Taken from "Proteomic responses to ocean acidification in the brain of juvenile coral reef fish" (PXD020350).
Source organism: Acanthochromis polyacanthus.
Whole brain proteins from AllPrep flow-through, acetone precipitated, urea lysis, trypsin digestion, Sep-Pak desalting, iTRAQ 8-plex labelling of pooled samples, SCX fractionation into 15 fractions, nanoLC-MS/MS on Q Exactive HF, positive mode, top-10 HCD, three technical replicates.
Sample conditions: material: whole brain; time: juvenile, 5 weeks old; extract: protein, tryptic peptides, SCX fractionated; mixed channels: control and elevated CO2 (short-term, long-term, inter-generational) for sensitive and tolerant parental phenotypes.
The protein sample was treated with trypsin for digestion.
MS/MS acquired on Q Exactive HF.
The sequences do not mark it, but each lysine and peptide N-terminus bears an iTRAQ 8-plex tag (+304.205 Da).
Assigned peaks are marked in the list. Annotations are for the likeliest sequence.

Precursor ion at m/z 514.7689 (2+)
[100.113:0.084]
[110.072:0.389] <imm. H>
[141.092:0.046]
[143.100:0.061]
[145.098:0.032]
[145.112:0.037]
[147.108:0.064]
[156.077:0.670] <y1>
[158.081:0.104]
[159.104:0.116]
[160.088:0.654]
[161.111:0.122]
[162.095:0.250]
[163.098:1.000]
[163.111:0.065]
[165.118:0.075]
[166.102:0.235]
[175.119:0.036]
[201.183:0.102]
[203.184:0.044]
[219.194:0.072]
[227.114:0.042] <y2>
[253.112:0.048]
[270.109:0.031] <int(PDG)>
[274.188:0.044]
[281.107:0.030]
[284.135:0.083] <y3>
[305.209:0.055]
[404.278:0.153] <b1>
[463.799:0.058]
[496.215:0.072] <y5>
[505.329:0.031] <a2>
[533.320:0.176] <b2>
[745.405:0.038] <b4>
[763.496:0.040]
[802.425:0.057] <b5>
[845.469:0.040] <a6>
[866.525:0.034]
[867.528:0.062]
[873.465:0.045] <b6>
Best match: VEPDGAH
Confidence in the match: almost certain, 99%
PTMs: only the fixed ones; Chemical formula: C37[13C]7H69N12[15N]O15; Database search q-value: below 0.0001; Protein: Heme-binding protein 1 (A0A3Q1EBX9); Protein's organism: Acanthochromis polyacanthus; Order taken from the database: P3-D4